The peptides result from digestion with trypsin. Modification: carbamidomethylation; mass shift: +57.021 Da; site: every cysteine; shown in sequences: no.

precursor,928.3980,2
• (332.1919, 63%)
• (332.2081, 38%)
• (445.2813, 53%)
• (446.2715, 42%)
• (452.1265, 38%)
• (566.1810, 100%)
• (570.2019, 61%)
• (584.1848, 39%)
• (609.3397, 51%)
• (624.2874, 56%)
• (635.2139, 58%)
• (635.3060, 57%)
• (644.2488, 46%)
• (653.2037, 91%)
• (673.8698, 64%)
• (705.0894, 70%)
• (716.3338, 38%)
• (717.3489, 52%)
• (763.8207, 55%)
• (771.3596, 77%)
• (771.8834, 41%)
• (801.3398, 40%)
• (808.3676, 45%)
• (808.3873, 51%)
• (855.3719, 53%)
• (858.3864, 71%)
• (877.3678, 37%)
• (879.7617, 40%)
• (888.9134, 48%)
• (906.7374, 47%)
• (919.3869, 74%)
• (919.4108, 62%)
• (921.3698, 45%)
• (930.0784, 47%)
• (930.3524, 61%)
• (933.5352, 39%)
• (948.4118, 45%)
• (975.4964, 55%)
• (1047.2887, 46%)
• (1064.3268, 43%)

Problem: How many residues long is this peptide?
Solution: 15 residues in total.

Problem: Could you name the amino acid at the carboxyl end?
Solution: It is lysine (K).

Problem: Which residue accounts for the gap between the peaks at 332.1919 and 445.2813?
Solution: Measured gap 113.0894 versus residue mass 113.0841: a match to leucine or isoleucine (L/I).

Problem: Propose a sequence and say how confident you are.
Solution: AY(+79.97)HNSPAY(+79.97)LAYINAK
How sure: 0.90
Next best: AY(+79.97)HNS(+79.97)PAYLAYINAK (0.05)
Positional isomers that this scan does not fully resolve.

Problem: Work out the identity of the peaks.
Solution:
332.1919 y3
445.2813 y4
771.3596 y13²⁺
452.1265 b3
566.1810 b4
653.2037 b5
1064.3268 b8
1047.2887 b8-NH3
919.3869 p-H2O²⁺

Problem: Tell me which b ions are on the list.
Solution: b3, b4, b5 and b8.

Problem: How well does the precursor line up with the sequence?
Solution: The expected m/z is 928.3944, making the error +3.8 ppm.

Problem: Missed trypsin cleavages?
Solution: None.

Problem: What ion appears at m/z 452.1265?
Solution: mz=452.1265; ion=b3; description=the first 3 residues (AYH), charge 1+